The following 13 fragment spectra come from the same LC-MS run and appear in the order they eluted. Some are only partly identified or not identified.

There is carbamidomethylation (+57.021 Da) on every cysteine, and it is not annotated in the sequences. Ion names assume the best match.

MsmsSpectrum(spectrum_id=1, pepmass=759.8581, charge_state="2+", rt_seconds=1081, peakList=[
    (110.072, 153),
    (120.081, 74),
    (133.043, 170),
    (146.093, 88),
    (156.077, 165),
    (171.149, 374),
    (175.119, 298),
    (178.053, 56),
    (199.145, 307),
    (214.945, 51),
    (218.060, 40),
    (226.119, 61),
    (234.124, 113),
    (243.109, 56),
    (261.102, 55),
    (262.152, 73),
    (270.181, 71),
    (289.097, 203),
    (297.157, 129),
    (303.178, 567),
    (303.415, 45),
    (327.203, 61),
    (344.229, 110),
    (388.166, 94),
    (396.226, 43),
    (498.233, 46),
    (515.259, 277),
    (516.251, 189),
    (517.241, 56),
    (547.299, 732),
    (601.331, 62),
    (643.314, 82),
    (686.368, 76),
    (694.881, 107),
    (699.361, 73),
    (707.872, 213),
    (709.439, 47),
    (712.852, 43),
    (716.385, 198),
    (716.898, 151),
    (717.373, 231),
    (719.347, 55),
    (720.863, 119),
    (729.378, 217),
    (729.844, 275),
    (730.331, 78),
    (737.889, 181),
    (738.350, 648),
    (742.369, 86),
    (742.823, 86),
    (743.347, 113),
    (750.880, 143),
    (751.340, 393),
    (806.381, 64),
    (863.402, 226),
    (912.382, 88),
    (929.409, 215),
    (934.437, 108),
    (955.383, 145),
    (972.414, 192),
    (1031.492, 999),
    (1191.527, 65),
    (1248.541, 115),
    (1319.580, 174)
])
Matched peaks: 175.119 [y(1)], 303.178 [y(2)], 515.259 [y(4)], 643.314 [y(5)], 806.381 [y(6)], 863.402 [y(7)], 934.437 [y(8)], 1031.492 [y(9)], 516.251 [y(9)²⁺], 1191.527 [y(10)], 1248.541 [y(11)], 1319.580 [y(12)], 199.145 [b(2)], 270.181 [b(3)], 327.203 [b(4)], 498.233 [y(4)-NH3], 171.149 [a(2)], 226.119 [int(PAG)], 289.097 [int(AGC)], 388.166 [int(VAGC)], 517.241 [int(PAGYQ)], 133.043 [imm(C(cam))]
Best hit: VVAGCPAGYQPDQR isolated at M+1
Assignment confidence: high
Precursor neutral mass: 1517.702 Da (M+1 peak)

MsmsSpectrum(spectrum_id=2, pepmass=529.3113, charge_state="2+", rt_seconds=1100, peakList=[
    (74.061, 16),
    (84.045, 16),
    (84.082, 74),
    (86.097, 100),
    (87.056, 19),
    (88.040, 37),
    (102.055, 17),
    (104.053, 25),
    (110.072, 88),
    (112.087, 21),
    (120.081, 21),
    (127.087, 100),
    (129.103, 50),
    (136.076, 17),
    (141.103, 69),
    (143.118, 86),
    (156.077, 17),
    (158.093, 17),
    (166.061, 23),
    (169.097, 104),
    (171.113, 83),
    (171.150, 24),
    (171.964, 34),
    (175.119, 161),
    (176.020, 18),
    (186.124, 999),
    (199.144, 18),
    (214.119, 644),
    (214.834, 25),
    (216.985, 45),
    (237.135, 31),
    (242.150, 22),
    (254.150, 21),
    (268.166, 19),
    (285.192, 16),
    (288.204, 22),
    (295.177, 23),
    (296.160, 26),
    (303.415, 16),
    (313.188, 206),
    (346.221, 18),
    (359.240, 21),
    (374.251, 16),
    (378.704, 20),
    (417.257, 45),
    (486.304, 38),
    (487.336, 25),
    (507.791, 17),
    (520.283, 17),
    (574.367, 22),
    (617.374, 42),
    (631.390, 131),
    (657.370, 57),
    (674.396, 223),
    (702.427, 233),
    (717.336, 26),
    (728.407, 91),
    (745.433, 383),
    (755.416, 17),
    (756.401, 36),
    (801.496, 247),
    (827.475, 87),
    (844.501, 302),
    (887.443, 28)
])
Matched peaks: 175.119 [y(1)], 346.221 [y(2)], 417.257 [y(3)], 617.374 [y(5)], 674.396 [y(6)], 745.433 [y(7)], 844.501 [y(8)], 214.119 [b(2)], 313.188 [b(3)], 158.093 [y(1)-NH3], 657.370 [y(6)-NH3], 728.407 [y(7)-NH3], 827.475 [y(8)-NH3], 295.177 [b(3)-H2O], 296.160 [b(3)-NH3], 87.056 [a(1)], 186.124 [a(2)], 285.192 [a(3)], 143.118 [int(VA-CO)], 171.113 [int(VA)], 171.150 [int(VV-CO)], 199.144 [int(VV)], 86.097 [imm(L/I)], 112.087 [imm(R-NH3)]
Best hit: NVVAGSLAK(+43.01)R
Assignment confidence: high
Precursor neutral mass: 1056.608 Da

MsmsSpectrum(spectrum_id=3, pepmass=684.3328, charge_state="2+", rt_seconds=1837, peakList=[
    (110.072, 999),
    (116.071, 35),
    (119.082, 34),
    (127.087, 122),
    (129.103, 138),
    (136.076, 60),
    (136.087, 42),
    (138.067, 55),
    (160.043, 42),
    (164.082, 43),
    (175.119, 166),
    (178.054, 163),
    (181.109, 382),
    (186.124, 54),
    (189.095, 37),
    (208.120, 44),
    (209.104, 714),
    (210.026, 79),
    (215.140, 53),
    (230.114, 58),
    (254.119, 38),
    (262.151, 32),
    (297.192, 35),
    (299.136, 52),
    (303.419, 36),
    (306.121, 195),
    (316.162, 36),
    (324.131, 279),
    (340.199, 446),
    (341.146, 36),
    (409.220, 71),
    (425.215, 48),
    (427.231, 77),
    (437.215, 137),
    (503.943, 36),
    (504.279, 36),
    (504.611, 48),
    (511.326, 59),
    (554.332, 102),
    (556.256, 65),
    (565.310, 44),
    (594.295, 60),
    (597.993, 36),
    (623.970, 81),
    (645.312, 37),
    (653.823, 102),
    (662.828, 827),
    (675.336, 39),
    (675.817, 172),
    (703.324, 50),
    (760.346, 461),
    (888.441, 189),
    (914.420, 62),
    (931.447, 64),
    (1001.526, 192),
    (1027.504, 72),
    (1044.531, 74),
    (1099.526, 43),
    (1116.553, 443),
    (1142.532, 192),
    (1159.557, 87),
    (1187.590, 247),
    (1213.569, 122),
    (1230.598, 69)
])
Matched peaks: 175.119 [y(1)], 262.151 [y(2)], 425.215 [y(3)], 556.256 [y(4)], 703.324 [y(5)], 760.346 [y(6)], 931.447 [y(7)], 1044.531 [y(8)], 1159.557 [y(9)], 1230.598 [y(10)], 209.104 [b(2)], 324.131 [b(3)], 437.215 [b(4)], 914.420 [y(7)-NH3], 1027.504 [y(8)-NH3], 1142.532 [y(9)-NH3], 1213.569 [y(10)-NH3], 306.121 [b(3)-H2O], 181.109 [a(2)], 409.220 [a(4)], 675.817 [parent-NH3²⁺], 110.072 [imm(H)], 136.076 [imm(Y)]
Best hit: HADLK(+43.01)GFMYSR
Assignment confidence: high
Precursor neutral mass: 1366.651 Da

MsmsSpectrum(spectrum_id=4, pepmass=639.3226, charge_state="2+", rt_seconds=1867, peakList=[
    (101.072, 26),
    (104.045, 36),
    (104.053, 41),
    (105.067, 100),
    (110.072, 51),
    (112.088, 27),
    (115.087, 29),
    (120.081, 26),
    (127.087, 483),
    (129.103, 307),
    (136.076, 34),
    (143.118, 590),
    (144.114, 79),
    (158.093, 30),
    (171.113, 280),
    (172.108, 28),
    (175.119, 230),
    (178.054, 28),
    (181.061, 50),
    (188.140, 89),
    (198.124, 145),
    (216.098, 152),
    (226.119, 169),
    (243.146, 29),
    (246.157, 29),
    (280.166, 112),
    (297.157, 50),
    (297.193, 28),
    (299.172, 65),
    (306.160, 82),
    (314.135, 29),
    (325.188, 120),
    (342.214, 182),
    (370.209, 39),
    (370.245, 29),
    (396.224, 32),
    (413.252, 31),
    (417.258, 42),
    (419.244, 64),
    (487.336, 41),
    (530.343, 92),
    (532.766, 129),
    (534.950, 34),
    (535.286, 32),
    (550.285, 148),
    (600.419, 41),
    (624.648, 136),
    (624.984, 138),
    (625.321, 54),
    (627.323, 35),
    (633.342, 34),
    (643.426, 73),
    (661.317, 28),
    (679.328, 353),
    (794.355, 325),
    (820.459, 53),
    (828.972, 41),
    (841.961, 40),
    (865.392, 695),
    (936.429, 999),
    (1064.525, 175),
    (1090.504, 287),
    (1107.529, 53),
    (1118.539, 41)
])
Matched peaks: 175.119 [y(1)], 306.160 [y(2)], 419.244 [y(3)], 550.285 [y(4)], 679.328 [y(5)], 794.355 [y(6)], 865.392 [y(7)], 936.429 [y(8)], 1107.529 [y(9)], 171.113 [b(2)], 342.214 [b(3)], 413.252 [b(4)], 158.093 [y(1)-NH3], 661.317 [y(5)-H2O], 1090.504 [y(9)-NH3], 325.188 [b(3)-NH3], 396.224 [b(4)-NH3], 143.118 [a(2)], 243.146 [int(K(+43.01)A)], 104.053 [imm(M)], 112.088 [imm(R-NH3)]
Best hit: AVK(+43.01)AADEMLMR
Assignment confidence: high
Close rivals: (+43.01)-AVKAADEMLMR, very low
The doubt is over which residue is modified.
Precursor neutral mass: 1276.631 Da

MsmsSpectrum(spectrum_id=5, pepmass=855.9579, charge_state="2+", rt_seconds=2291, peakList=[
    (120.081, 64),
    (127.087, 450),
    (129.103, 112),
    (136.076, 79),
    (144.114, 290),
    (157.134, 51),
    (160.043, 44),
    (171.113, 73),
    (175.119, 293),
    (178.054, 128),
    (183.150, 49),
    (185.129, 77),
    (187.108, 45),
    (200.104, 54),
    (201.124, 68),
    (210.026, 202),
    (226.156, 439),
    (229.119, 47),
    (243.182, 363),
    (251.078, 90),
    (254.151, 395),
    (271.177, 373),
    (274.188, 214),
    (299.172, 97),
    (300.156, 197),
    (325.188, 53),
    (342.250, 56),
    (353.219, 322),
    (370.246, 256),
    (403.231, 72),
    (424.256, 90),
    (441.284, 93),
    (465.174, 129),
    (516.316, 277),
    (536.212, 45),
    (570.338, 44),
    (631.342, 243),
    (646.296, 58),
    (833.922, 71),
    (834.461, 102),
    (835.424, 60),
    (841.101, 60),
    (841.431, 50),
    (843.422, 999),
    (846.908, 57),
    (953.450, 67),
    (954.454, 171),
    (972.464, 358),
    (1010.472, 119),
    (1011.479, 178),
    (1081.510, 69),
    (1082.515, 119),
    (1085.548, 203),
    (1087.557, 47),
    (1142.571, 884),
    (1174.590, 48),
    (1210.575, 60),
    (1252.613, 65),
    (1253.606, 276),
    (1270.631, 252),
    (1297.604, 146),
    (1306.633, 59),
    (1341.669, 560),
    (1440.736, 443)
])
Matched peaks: 175.119 [y(1)], 274.188 [y(2)], 403.231 [y(3)], 516.316 [y(4)], 631.342 [y(5)], 843.422 [y(7)], 972.464 [y(8)], 1085.548 [y(9)], 1142.571 [y(10)], 1270.631 [y(11)], 1341.669 [y(12)], 1440.736 [y(13)], 271.177 [b(2)], 370.246 [b(3)], 441.284 [b(4)], 954.454 [y(8)-H2O], 1252.613 [y(11)-H2O], 1253.606 [y(11)-NH3], 254.151 [b(2)-NH3], 353.219 [b(3)-NH3], 424.256 [b(4)-NH3], 144.114 [a(1)], 243.182 [a(2)], 342.250 [a(3)], 171.113 [int(VA)], 200.104 [int(AQ)], 201.124 [int(DI-CO)], 229.119 [int(DI)], 299.172 [int(VAQ)], 300.156 [int(GLE)]
Best hit: K(+43.01)VVAQGLEPDDIEVR
Assignment confidence: high
Precursor neutral mass: 1709.901 Da

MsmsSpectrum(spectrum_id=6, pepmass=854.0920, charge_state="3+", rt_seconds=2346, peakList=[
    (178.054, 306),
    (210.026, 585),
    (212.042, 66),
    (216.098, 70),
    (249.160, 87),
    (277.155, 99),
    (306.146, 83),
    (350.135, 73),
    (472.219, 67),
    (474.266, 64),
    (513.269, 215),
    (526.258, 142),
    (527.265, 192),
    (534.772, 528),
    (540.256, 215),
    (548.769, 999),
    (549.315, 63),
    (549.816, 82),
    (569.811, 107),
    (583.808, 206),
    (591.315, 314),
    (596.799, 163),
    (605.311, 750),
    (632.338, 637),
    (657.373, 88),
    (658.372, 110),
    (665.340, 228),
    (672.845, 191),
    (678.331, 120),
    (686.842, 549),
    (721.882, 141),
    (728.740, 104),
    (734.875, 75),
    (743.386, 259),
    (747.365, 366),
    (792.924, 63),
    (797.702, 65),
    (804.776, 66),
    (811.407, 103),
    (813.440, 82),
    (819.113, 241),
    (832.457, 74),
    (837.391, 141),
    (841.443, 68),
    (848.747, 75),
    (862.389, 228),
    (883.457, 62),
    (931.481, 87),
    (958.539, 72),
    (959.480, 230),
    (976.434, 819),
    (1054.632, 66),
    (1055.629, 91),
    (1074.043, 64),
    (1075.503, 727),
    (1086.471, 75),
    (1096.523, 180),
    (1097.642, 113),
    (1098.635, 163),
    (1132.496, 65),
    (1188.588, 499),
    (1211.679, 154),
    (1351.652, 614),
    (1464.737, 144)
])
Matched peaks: 474.266 [y(4)], 632.338 [y(6)], 747.365 [y(7)], 862.389 [y(8)], 976.434 [y(9)], 1075.503 [y(10)], 1188.588 [y(11)], 1351.652 [y(12)], 1464.737 [y(13)], 472.219 [b(4)], 959.480 [b(8)], 1096.523 [b(9)], 548.769 [b(9)²⁺], 605.311 [b(10)²⁺], 686.842 [b(11)²⁺], 743.386 [b(12)²⁺], 792.924 [b(13)²⁺], 306.146 [b(5)-NH3²⁺], 540.256 [b(9)-NH3²⁺], 596.799 [b(10)-NH3²⁺], 678.331 [b(11)-NH3²⁺], 734.875 [b(12)-NH3²⁺], 216.098 [a(2)], 931.481 [a(8)], 249.160 [int(LY-CO)], 277.155 [int(LY)]
Best hit: NEK(+43.01)GRPSFHLYLVNDDGTGLER
Assignment confidence: moderate
Close rivals: (+43.01)-NEKGRPSFHLYLVNDDGTGLER, very low
The doubt is over which residue is modified.
Precursor neutral mass: 2559.254 Da

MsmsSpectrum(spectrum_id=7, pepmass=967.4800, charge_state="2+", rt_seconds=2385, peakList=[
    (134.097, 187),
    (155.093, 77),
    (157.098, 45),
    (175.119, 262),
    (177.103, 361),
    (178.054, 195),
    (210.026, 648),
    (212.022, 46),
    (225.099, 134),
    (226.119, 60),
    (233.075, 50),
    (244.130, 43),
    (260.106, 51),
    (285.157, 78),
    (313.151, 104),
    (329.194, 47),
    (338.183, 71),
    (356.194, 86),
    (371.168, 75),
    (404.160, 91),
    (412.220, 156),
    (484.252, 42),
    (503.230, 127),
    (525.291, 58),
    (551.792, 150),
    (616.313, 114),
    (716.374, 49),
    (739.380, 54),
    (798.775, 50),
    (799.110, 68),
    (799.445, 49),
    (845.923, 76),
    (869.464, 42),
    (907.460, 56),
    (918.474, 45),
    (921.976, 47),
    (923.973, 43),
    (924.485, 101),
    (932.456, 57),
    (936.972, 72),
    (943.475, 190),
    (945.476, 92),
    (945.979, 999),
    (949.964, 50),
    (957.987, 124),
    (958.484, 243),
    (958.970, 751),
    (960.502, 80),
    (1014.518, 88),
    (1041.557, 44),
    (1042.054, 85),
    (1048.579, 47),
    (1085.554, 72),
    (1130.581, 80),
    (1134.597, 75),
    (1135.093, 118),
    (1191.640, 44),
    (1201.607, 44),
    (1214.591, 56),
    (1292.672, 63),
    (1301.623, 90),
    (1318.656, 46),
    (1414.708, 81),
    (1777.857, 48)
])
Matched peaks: 175.119 [y(1)], 960.502 [y(8)], 551.792 [y(10)²⁺], 1318.656 [y(12)], 716.374 [y(13)²⁺], 845.923 [y(15)²⁺], 244.130 [b(2)], 404.160 [b(3)], 503.230 [b(4)], 616.313 [b(5)], 525.291 [y(4)-NH3], 943.475 [y(8)-NH3], 1014.518 [y(9)-NH3], 1085.554 [y(10)-NH3], 1214.591 [y(11)-NH3], 1301.623 [y(12)-NH3], 1414.708 [y(13)-NH3], 226.119 [b(2)-H2O], 958.484 [parent-H2O²⁺], 958.970 [parent-NH3²⁺]
Best hit: (+43.01)-TVCVLSEAAPSYAPNRR
Assignment confidence: low
Precursor neutral mass: 1932.945 Da

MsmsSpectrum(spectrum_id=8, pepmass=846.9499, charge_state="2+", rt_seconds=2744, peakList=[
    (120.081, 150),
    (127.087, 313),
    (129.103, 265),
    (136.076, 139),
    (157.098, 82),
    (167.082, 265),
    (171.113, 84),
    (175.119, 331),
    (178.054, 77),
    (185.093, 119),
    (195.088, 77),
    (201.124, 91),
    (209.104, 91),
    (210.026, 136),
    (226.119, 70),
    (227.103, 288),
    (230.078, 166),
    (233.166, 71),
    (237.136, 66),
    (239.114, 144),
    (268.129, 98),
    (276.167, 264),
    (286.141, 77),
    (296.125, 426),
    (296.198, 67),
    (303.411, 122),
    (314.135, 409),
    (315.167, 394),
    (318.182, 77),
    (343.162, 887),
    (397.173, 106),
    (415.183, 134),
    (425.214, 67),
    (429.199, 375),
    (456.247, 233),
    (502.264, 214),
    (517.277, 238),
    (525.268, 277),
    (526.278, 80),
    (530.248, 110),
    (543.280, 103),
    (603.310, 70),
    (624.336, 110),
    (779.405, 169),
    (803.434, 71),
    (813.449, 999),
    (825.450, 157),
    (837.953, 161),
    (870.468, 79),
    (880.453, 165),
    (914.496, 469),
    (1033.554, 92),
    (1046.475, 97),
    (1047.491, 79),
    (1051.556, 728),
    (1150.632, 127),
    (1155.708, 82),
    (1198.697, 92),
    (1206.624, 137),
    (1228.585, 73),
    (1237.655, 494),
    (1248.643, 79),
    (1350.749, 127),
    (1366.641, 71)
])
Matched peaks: 175.119 [y(1)], 276.167 [y(2)], 502.264 [y(4)], 603.310 [y(5)], 813.449 [y(7)], 914.496 [y(8)], 1051.556 [y(9)], 526.278 [y(9)²⁺], 1150.632 [y(10)], 1237.655 [y(11)], 1350.749 [y(12)], 230.078 [b(2)], 343.162 [b(3)], 456.247 [b(4)], 543.280 [b(5)], 779.405 [b(7)], 880.453 [b(8)], 1033.554 [y(9)-H2O], 517.277 [y(9)-H2O²⁺], 525.268 [b(5)-H2O], 624.336 [b(6)-H2O], 315.167 [a(3)], 837.953 [parent-H2O²⁺], 201.124 [int(IS)], 227.103 [int(PE)], 237.136 [int(VH)], 239.114 [int(HT)], 425.214 [int(SVHT)], 429.199 [int(TPET)]
Best hit: (+43.01)-ADIISVHTPLTPETR
Assignment confidence: high
Precursor neutral mass: 1691.885 Da

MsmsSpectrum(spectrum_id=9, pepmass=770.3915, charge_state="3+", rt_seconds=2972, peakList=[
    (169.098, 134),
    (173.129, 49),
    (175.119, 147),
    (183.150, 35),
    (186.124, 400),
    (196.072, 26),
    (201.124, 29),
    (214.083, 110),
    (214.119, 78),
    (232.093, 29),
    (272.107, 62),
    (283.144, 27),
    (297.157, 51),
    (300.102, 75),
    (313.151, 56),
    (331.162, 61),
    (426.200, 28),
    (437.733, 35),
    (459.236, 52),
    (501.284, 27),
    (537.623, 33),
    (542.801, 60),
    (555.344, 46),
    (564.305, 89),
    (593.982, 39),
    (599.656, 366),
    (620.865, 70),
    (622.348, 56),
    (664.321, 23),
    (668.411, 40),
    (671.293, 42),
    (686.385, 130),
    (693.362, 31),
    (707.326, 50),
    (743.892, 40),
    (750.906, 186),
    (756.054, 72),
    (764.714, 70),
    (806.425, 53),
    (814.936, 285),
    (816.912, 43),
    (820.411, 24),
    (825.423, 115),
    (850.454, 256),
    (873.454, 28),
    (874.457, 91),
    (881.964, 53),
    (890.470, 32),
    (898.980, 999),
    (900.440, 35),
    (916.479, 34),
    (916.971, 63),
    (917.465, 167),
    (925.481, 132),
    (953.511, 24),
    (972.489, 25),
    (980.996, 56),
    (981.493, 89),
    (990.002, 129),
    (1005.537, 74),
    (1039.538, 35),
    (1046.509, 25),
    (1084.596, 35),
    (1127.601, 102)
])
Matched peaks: 175.119 [y(1)], 501.284 [y(8)²⁺], 622.348 [y(10)²⁺], 743.892 [y(12)²⁺], 825.423 [y(13)²⁺], 881.964 [y(14)²⁺], 925.481 [y(15)²⁺], 990.002 [y(16)²⁺], 1039.538 [y(17)²⁺], 693.362 [y(17)³⁺], 232.093 [b(2)], 331.162 [b(3)], 816.912 [y(13)-NH3²⁺], 873.454 [y(14)-NH3²⁺], 916.479 [y(15)-H2O²⁺], 916.971 [y(15)-NH3²⁺], 980.996 [y(16)-H2O²⁺], 981.493 [y(16)-NH3²⁺], 214.083 [b(2)-H2O], 313.151 [b(3)-H2O], 764.714 [parent-NH3³⁺]
Best hit: (+43.01)-STVESLYQDIEREQVTGRR
Assignment confidence: high
Precursor neutral mass: 2308.153 Da

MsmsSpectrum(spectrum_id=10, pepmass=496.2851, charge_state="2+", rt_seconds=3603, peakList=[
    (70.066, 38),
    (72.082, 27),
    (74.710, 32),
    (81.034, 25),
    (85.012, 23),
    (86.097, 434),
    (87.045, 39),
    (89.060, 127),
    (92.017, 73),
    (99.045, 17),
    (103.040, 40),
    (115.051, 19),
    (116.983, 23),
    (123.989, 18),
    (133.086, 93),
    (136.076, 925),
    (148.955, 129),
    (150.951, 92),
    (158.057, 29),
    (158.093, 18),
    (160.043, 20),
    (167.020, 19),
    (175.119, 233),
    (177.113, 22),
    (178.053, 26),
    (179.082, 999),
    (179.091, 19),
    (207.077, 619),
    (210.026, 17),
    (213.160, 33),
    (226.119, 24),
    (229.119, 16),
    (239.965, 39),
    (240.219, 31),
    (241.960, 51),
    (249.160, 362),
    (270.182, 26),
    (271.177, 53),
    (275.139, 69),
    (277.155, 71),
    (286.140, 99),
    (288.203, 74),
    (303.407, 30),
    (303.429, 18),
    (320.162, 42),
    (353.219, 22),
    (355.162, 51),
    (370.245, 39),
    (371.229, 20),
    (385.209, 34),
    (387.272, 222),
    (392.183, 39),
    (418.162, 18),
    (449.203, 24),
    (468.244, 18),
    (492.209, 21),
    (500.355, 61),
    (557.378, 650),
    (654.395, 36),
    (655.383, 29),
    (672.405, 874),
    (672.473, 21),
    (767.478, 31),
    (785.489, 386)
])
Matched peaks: 175.119 [y(1)], 288.203 [y(2)], 387.272 [y(3)], 500.355 [y(4)], 557.378 [y(5)], 672.405 [y(6)], 785.489 [y(7)], 207.077 [b(1)], 320.162 [b(2)], 492.209 [b(4)], 158.093 [y(1)-NH3], 271.177 [y(2)-NH3], 370.245 [y(3)-NH3], 654.395 [y(6)-H2O], 655.383 [y(6)-NH3], 767.478 [y(7)-H2O], 179.082 [a(1)], 213.160 [int(IV)], 229.119 [int(LD)], 270.182 [int(GIV)], 286.140 [int(LDG)], 385.209 [int(DGIV)], 72.082 [imm(V)], 86.097 [imm(L/I)], 136.076 [imm(Y)]
Best hit: (+43.01)-YLDGIVIR
Assignment confidence: high
Precursor neutral mass: 990.556 Da

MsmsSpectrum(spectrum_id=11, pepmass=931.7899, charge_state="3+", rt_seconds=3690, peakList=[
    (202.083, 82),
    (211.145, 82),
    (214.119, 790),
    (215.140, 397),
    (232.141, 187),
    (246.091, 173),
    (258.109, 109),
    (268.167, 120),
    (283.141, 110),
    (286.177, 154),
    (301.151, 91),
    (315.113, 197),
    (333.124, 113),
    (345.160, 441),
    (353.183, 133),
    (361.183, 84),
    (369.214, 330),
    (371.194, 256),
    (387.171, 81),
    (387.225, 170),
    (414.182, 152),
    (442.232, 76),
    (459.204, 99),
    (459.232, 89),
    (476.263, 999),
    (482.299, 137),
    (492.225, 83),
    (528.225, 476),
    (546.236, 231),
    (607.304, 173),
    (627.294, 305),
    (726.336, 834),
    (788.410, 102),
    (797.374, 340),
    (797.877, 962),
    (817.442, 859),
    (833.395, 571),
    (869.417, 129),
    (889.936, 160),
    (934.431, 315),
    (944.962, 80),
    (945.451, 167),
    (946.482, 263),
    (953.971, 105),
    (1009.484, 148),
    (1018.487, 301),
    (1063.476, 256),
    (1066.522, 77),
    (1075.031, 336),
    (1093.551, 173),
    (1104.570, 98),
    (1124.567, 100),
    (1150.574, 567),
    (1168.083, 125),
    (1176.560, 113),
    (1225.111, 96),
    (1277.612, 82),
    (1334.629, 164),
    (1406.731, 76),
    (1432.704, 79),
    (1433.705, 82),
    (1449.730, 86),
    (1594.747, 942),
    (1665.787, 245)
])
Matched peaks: 232.141 [y(2)], 361.183 [y(3)], 492.225 [y(4)], 726.336 [y(6)], 797.374 [y(7)], 934.431 [y(8)], 1063.476 [y(9)], 1176.560 [y(10)], 1277.612 [y(11)], 1334.629 [y(12)], 1594.747 [y(14)], 797.877 [y(14)²⁺], 1665.787 [y(15)], 833.395 [y(15)²⁺], 889.936 [y(16)²⁺], 953.971 [y(17)²⁺], 1018.487 [y(18)²⁺], 1075.031 [y(19)²⁺], 1124.567 [y(20)²⁺], 1168.083 [y(21)²⁺], 1225.111 [y(22)²⁺], 214.119 [b(2)], 345.160 [b(3)], 459.204 [b(4)], 546.236 [b(5)], 944.962 [y(17)-H2O²⁺], 945.451 [y(17)-NH3²⁺], 1009.484 [y(18)-H2O²⁺], 1066.522 [y(19)-NH3²⁺], 528.225 [b(5)-H2O], 627.294 [b(6)-H2O], 869.417 [b(8)-H2O], 202.083 [int(NS)], 215.140 [int(TI)], 246.091 [int(MN)], 258.109 [int(EQ)], 283.141 [int(NSV-H2O)], 301.151 [int(NSV)], 315.113 [int(MNS-H2O)], 333.124 [int(MNS)], 353.183 [int(IEQ-H2O)], 371.194 [int(IEQ)], 442.232 [int(EQLA)]
Best hit: (+43.01)-AVMNSVIEQLAPYGTIEHAPHMEGR
Assignment confidence: high
Precursor neutral mass: 2792.348 Da

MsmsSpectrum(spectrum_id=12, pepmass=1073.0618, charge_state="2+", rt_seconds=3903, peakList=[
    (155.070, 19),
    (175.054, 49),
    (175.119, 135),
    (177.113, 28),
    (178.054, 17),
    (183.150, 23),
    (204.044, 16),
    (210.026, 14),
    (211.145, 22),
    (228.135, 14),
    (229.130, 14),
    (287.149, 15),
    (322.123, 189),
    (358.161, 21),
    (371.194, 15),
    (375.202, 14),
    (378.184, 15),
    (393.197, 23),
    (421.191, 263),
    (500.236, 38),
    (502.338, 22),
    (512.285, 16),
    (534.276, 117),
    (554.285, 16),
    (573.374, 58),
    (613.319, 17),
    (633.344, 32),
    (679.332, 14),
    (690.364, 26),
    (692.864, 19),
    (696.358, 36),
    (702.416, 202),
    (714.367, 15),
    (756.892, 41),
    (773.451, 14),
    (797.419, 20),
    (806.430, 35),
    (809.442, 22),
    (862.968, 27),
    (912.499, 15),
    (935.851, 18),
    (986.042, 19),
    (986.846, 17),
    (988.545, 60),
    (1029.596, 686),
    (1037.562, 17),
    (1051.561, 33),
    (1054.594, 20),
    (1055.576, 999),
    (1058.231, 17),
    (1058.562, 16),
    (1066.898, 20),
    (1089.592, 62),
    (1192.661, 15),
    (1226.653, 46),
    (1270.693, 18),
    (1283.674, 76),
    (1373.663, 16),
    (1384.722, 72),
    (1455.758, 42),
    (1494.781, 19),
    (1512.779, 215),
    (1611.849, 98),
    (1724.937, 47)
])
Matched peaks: 175.119 [y(1)], 502.338 [y(4)], 702.416 [y(6)], 773.451 [y(7)], 988.545 [y(10)], 1089.592 [y(11)], 1226.653 [y(12)], 1283.674 [y(13)], 1384.722 [y(14)], 692.864 [y(14)²⁺], 1455.758 [y(15)], 1512.779 [y(16)], 756.892 [y(16)²⁺], 1611.849 [y(17)], 806.430 [y(17)²⁺], 1724.937 [y(18)], 862.968 [y(18)²⁺], 912.499 [y(19)²⁺], 986.042 [y(20)²⁺], 175.054 [b(1)], 322.123 [b(2)], 421.191 [b(3)], 534.276 [b(4)], 633.344 [b(5)], 690.364 [b(6)], 1494.781 [y(16)-H2O], 797.419 [y(17)-H2O²⁺], 393.197 [a(3)], 228.135 [int(VGA)]
Best hit: (+43.01)-MFVLVGATGHTGSAAAETLLR
Assignment confidence: high
Precursor neutral mass: 2144.109 Da

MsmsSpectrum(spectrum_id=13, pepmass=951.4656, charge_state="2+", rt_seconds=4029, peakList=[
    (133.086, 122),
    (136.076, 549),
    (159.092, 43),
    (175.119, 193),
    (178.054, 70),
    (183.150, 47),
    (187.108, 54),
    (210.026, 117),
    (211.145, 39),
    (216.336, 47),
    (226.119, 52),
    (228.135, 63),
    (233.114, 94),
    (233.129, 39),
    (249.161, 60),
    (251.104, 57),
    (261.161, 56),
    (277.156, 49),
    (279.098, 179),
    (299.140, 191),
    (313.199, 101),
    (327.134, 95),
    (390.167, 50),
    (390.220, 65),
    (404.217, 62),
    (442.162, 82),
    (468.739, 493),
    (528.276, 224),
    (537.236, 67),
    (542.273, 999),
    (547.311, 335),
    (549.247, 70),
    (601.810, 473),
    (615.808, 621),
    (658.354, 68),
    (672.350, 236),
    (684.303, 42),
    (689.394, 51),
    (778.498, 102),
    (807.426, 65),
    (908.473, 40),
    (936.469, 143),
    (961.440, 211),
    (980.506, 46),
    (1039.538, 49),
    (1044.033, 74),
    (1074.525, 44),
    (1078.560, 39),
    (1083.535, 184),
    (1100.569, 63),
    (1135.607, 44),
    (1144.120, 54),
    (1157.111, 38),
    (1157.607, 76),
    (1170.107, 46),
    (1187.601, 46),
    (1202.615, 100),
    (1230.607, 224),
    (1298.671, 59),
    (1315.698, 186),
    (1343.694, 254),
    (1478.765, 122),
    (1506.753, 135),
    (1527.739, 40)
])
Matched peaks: 233.114 [y(2)], 313.199 [b(2)], 547.311 [b(4)], 807.426 [b(6)], 936.469 [b(7)], 468.739 [b(7)²⁺], 1083.535 [b(8)], 542.273 [b(8)²⁺], 1230.607 [b(9)], 615.808 [b(9)²⁺], 1343.694 [b(10)], 672.350 [b(10)²⁺], 1506.753 [b(11)], 908.473 [a(7)], 1202.615 [a(9)], 1315.698 [a(10)], 1478.765 [a(11)], 249.161 [int(LY-CO)], 251.104 [int(YD-CO)], 261.161 [int(FL)], 277.156 [int(LY)], 279.098 [int(YD)], 299.140 [int(YY-CO)], 327.134 [int(YY)], 390.167 [int(PYE)], 442.162 [int(YYD)], 537.236 [int(PYEF)], 684.303 [int(PYEFF)], 136.076 [imm(Y)]
Best hit: (+43.01)-LRPHPYEFFLYYDV
Assignment confidence: moderate
Precursor neutral mass: 1900.917 Da

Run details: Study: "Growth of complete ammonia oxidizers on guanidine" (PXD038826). The specimen is from Candidatus Nitrospira inopinata. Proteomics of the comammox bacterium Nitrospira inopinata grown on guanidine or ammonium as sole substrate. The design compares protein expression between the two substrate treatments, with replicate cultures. The proteins had been digested by trypsin. Fragmentation: HCD; instrument: Q Exactive HF.